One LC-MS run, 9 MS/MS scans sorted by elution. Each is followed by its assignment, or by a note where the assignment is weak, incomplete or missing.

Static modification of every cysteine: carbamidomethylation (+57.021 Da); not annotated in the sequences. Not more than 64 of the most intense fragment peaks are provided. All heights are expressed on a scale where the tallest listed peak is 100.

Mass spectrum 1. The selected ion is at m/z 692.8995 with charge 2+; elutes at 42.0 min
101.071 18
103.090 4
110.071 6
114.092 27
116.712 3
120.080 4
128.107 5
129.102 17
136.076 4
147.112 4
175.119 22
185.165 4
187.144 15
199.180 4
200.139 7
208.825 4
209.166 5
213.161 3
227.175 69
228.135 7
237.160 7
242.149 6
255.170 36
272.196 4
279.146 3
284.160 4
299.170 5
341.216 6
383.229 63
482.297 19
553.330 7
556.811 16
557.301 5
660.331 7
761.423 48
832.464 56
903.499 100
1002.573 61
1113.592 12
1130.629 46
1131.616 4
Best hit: (ac)-VIQVAAGSSNLKR
Est. probability: 80%
Interpreted peaks: 903.499 y9 | 227.175 a2 | 383.229 b3 | 1002.573 y10 | 832.464 y8 | 761.423 y7 | 1130.629 y11 | 255.170 b2 | 114.092 a1 | 175.119 y1 | 482.297 b4 | 101.071 Imm-Q | 556.811 y11-18(2+) | 1113.592 y11-17 | 553.330 b5 | 237.160 b2-18 | 200.139 int QV-28 | 228.135 int QV | 341.216 int IQV | 242.149 int IQ | 557.301 y11-17(2+) | 299.170 int QVA

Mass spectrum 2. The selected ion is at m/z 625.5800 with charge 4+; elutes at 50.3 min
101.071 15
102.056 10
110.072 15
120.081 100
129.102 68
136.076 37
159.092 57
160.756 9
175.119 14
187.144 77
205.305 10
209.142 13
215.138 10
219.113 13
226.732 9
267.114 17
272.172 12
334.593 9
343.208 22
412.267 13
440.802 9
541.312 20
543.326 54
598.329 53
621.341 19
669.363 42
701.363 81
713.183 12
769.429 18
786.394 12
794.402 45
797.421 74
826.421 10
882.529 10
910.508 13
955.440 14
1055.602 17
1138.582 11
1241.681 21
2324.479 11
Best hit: RALAEGAQIWCGEGVDKLSLPAR at M+2
Est. probability: 99%
Interpreted peaks: 701.363 y13(2+) | 797.421 b8 | 159.092 Imm-W | 543.326 y5 | 598.329 b6 | 794.402 y14(2+) | 669.363 b7 | 343.208 y3 | 1241.681 y12 | 541.312 b5 | 621.341 y12(2+) | 769.429 a8 | 1055.602 y10 | 101.071 Imm-Q | 175.119 y1 | 412.267 b4 | 910.508 b9 | 272.172 y5(2+) | 102.056 Imm-E

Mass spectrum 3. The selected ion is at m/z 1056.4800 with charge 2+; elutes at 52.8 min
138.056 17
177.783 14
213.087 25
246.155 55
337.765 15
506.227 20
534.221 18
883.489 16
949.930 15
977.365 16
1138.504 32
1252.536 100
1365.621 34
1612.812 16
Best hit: VNPDTGYINYDQLEEN(deam)AR
Est. probability: 90%
Interpreted peaks: 1252.536 b11 | 246.155 y2 | 1365.621 y11 | 1138.504 y9 | 213.087 int PD | 506.227 int INYD | 534.221 int PDTGY | 949.930 y16(2+)

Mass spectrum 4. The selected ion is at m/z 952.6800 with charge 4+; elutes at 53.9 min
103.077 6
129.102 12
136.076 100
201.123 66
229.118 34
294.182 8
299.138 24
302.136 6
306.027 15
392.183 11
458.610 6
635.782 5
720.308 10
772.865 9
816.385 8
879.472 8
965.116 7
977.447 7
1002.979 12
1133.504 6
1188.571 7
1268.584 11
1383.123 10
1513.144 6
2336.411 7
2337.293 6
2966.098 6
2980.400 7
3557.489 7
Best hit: DIYYNNMEEVCGGEKPYLSPDILEEKHCEFK at M+1
Est. probability: 55%
Alternatives: DIYYN(deam)NMEEVCGGEKPYLSPDILEEKHCEFK [15%]; DIYYNN(deam)MEEVCGGEKPYLSPDILEEKHCEFK [15%]
Deamidation and a 13C precursor both add about 1 Da.
Interpreted peaks for the first candidate: 136.076 Imm-Y | 201.123 a2 | 229.118 b2 | 129.102 y1-18 | 1002.979 y16(2+) | 1268.584 y21(2+) | 392.183 b3 | 720.308 y5 | 772.865 y12(2+) | 816.385 y13(2+) | 294.182 y2 | 977.447 y7 | 1188.571 y20(2+) | 965.116 y24(3+)

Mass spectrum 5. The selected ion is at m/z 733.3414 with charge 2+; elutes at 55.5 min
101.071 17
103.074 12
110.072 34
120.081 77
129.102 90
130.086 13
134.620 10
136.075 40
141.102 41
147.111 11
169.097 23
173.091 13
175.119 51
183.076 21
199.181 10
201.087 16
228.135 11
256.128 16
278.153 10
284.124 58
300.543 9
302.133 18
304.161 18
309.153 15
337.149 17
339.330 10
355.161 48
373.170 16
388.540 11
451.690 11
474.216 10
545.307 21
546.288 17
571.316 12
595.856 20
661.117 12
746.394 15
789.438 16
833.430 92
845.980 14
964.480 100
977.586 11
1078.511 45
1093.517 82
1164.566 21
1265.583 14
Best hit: (ac)-TGTAEMSSILEER
Est. probability: 85%
Interpreted peaks: 964.480 y8 | 833.430 y7 | 1093.517 y9 | 284.124 b3-18 | 175.119 y1 | 355.161 b4-18 | 183.076 b2-18 | 1164.566 y10 | 302.133 b3 | 304.161 y2 | 546.288 y4 | 373.170 b4 | 201.087 b2 | 746.394 y6 | 1265.583 y11 | 173.091 a2

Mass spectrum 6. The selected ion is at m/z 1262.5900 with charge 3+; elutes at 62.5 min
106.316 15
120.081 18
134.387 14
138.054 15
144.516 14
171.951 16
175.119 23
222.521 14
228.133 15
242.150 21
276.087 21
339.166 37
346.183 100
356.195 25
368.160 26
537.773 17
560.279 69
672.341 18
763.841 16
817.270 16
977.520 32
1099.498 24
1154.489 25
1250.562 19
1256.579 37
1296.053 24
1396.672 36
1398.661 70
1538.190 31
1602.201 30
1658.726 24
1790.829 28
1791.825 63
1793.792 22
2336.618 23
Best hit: QLNIIQNAEAVHFFCNYEESRGNYLVDVDGNR at M+1
Est. probability: 70%
Alternatives: QLN(deam)IIQNAEAVHFFCNYEESRGNYLVDVDGNR [10%]; QLNIIQ(deam)NAEAVHFFCNYEESRGNYLVDVDGNR [5%]
Deamidation and a 13C precursor both add about 1 Da.
Interpreted peaks for the first candidate: 346.183 y3 | 560.279 y5 | 339.166 b3-17 | 1256.579 precursor-17(3+) | 1538.190 y26(2+) | 1602.201 y27(2+) | 356.195 b3 | 1296.053 y21(2+) | 175.119 y1 | 242.150 b2 | 120.081 Imm-F | 228.133 int LN

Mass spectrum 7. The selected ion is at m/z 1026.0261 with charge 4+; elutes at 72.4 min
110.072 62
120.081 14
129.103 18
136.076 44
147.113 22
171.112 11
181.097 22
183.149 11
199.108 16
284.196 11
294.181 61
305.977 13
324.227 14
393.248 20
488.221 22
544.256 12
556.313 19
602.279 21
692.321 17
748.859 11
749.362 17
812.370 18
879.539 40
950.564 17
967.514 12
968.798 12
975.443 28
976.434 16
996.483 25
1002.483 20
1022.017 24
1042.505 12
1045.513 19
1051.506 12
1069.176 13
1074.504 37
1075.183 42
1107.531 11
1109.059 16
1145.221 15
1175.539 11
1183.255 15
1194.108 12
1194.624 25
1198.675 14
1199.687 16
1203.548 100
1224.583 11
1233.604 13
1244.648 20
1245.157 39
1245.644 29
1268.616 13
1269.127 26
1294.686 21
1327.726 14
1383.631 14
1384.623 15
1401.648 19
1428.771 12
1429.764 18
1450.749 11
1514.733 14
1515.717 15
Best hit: (+26)-VM(ox)DRPGNYVEPTIVTGLGHDASIAHTETFAPILYVFK
Est. probability: 60%
Interpreted peaks: 1203.548 b10 | 110.072 Imm-H | 294.181 y2 | 136.076 Imm-Y | 879.539 y7 | 1245.157 y23(2+) M+1 | 1074.504 b9 | 975.443 b8 | 1269.127 b24(2+) M+1 | 488.221 b8(2+) | 181.097 int PT-18 | 147.113 y1 | 602.279 b10(2+) | 393.248 y3 | 1244.648 y23(2+) | 1401.648 b12 | 556.313 y4 | 812.370 b7 | 129.103 y1-18 | 1429.764 y12 M+1 | 950.564 y8 | 692.321 b12-18(2+) | 749.362 b13-17(2+) | 1199.687 y10 M+1 | 199.108 int PT | 1109.059 y20(2+) | 1384.623 b12-17 | 1514.733 b13 | 1198.675 y10 | 120.081 Imm-F | 1327.726 y11 | 324.227 int PIL | 1383.631 b12-18 | 1268.616 b24(2+) | 1428.771 y12 | 544.256 b4 | 1194.108 y22(2+) | 748.859 b13-18(2+) | 171.112 int GL | 1224.583 b23-17(2+)

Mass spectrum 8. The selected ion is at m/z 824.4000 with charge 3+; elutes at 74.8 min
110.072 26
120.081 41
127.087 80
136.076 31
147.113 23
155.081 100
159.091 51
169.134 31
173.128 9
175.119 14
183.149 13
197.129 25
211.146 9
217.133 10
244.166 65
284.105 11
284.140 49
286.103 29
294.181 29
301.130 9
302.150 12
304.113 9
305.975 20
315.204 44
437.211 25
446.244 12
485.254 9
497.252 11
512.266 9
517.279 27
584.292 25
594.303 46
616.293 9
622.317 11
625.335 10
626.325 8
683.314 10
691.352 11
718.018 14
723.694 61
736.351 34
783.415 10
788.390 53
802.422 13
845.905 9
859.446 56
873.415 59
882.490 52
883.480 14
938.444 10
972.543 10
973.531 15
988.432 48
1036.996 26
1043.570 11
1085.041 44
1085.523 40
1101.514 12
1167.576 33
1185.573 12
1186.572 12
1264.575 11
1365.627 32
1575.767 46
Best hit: GPFPPVWN(deam)PITYLDHNNFWR
Est. probability: 90%
Interpreted peaks: 155.081 b2 | 127.087 a2 | 873.415 y6 | 788.390 y12(2+) | 159.091 Imm-W | 284.140 b3-18 | 988.432 y7 | 1575.767 y12 | 120.081 Imm-F | 1085.523 y17(2+) | 736.351 y5 | 1365.627 y10 | 169.134 int PV-28 | 136.076 Imm-Y | 294.181 int PPV | 110.072 Imm-H | 1036.996 y16(2+) | 197.129 int PV | 437.211 y6(2+) | 175.119 y1 | 183.149 int PI-28 | 302.150 b3 | 1101.514 y8 | 1264.575 y9 | 622.317 y4 | 683.314 y10(2+) | 211.146 int PI | 845.905 y13(2+)

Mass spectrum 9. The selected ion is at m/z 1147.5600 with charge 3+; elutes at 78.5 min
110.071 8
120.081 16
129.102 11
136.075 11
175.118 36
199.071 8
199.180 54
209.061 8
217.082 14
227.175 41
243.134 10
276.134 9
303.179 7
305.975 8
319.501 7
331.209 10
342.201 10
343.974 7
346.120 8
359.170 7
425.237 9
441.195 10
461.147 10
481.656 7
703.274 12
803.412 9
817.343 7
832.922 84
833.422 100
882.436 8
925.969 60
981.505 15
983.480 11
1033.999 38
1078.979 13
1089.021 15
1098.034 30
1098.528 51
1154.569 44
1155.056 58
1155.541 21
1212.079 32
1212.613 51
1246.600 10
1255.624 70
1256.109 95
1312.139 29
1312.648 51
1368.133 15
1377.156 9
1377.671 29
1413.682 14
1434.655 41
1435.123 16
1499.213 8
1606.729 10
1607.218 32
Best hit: LLDTEDELSDIQTDSVPSEVRDWLASTFTR at M+2
Est. probability: 80%
Alternatives: LLDTEDELSDIQ(deam)TDSVPSEVRDWLASTFTR at M+1 [10%]
Deamidation and a 13C precursor both add about 1 Da.
Interpreted peaks for the first candidate: 833.422 y14(2+) M+1 | 832.922 y14(2+) | 1255.624 y22(2+) | 925.969 y16(2+) | 199.180 a2 | 1098.528 y19(2+) M+1 | 1312.648 y23(2+) M+1 | 1154.569 y20(2+) | 227.175 b2 | 1033.999 y18(2+) | 175.118 y1 | 1607.218 y28(2+) M+1 | 1212.079 y21(2+) | 1098.034 y19(2+) | 1312.139 y23(2+) | 120.081 Imm-F | 1368.133 y24-17(2+) | 1089.021 y19-18(2+) | 981.505 y8 | 217.082 int DT | 983.480 y17(2+) | 342.201 b3 | 1246.600 y22-18(2+) | 243.134 int EL | 461.147 int DTED | 1606.729 y28(2+) | 425.237 b4-18 | 199.071 int DT-18 | 346.120 int DTE | 882.436 y15(2+)

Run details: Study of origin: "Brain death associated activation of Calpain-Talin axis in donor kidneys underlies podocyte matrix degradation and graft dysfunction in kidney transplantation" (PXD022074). Derived from Homo sapiens. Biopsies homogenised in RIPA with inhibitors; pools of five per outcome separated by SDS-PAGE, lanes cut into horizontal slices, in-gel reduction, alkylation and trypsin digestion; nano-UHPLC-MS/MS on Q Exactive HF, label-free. Sample conditions: run type: fraction series; material: kidney cortex biopsy, pooled; fraction: gel slice 13. The enzyme used for digestion was trypsin. Acquisition was done on Q Exactive HF.